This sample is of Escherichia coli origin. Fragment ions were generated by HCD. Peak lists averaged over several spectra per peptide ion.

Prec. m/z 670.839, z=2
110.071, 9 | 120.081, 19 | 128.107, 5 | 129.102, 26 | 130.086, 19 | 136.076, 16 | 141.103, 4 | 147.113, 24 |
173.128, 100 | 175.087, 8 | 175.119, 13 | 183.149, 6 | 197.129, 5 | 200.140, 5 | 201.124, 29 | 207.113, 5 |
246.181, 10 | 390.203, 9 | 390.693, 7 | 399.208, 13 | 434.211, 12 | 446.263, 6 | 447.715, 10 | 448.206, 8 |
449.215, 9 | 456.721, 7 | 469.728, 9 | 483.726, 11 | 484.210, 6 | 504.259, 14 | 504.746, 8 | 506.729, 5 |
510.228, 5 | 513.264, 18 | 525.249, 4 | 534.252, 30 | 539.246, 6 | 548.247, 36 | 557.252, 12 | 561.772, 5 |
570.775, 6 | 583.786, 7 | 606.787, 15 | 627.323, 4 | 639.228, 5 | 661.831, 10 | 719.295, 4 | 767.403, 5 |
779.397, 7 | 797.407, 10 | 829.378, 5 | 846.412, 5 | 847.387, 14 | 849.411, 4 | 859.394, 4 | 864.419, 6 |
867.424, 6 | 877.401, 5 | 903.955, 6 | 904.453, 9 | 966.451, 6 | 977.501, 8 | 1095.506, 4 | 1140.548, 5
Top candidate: SLDLDSIIAEVK plus a potassium ion in place of a proton (+37.956 Da), site not determined (prob. 0.99)
Annotated peaks: 129.102 = y1-H2O, 130.086 = y1-NH3, 147.113 = y1, 173.128 = a2, 201.124 = b2, 246.181 = y2, 390.203 = y7-H2O^2, 390.693 = y7-NH3^2, 399.208 = y7^2, 447.715 = y8-H2O^2, 448.206 = y8-NH3^2, 456.721 = y8^2, 484.210 = y4, 504.259 = y9-H2O^2, 504.746 = y9-NH3^2, 513.264 = y9^2, 561.772 = y10-H2O^2, 570.775 = y10^2, 627.323 = y11^2, 661.831 = p-H2O^2, 779.397 = y7-H2O, 797.407 = y7, 1095.506 = b10, 1140.548 = y10